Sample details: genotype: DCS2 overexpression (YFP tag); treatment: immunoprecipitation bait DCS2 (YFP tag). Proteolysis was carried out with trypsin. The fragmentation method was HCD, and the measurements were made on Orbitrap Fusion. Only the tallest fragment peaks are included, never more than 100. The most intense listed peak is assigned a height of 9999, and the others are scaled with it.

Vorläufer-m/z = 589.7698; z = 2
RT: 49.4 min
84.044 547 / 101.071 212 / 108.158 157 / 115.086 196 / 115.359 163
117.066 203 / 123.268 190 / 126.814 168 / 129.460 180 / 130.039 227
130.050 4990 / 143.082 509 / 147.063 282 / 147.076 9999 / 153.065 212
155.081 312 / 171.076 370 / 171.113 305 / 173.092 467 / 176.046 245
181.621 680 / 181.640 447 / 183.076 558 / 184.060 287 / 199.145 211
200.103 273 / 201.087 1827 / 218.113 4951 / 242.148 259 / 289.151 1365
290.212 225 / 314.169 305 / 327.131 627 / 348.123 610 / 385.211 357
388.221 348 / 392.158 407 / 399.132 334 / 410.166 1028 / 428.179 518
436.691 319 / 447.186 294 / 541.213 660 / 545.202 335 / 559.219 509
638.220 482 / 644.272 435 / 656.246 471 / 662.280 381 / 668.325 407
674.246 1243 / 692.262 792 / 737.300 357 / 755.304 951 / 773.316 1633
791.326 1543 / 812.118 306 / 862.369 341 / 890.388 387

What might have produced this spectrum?
EAGSTMDVVAAQ (prob. 99%)

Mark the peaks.
147.076 = y_1; 218.113 = y_2; 289.151 = y_3; 388.221 = y_4; 201.087 = b_2; 692.262 = b_7; 791.326 = b_8; 890.388 = b_9; 130.050 = y_1-NH3; 200.103 = y_2-H2O; 183.076 = b_2-H2O; 327.131 = b_4-H2O; 428.179 = b_5-H2O; 559.219 = b_6-H2O; 674.246 = b_7-H2O; 773.316 = b_8-H2O; 173.092 = a_2; 115.086 = int(AA-CO); 143.082 = int(AA); 171.113 = int(VA); 199.145 = int(VV); 242.148 = int(VAA); 314.169 = int(DVV); 348.123 = int(TMD); 385.211 = int(DVVA); 84.044 = E-H2O immonium; 101.071 = Q immonium

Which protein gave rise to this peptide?
Triosephosphate isomerase, cytosolic (CTIMC, P48491), residues 136 to 147.

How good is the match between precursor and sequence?
The calculated m/z is 589.7715, so the error is -2.9 ppm.

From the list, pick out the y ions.
y1, y2, y3 and y4.

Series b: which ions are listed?
b2, b7, b8 and b9.